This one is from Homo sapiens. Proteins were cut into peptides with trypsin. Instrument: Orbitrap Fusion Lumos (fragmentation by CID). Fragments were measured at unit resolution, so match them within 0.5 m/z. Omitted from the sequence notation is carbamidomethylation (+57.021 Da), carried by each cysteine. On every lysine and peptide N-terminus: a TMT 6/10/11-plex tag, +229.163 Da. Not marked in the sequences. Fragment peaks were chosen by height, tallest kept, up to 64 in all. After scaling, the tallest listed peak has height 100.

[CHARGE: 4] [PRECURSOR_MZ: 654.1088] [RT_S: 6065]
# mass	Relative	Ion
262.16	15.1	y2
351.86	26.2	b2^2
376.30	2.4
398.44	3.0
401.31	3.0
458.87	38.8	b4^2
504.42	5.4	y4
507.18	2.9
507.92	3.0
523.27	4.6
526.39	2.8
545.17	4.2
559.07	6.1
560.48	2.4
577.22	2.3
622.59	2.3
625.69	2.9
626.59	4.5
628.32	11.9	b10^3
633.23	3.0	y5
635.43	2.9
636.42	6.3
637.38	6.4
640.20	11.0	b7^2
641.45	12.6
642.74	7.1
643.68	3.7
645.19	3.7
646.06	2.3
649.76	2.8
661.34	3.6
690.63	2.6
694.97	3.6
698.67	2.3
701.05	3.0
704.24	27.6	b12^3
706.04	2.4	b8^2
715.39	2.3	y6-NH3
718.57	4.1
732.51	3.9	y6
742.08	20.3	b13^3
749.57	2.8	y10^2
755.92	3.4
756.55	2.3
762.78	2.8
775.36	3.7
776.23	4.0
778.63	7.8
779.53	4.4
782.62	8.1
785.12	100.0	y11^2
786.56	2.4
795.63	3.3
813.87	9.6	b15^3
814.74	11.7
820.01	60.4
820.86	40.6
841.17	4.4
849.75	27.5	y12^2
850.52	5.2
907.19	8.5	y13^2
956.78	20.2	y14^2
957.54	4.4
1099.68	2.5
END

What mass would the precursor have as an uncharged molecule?
Taking the proton mass 1.00728 off the m/z and then multiplying by 4 gives 2612.406 Da.

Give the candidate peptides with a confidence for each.
* KDVDEAYMNKVELESR, probability 0.99

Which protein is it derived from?
Keratin, type II cytoskeletal 8 (KRT8, P05787), residues 198 to 213.

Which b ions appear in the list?
b2, b4, b7, b8, b10, b12, b13 and b15.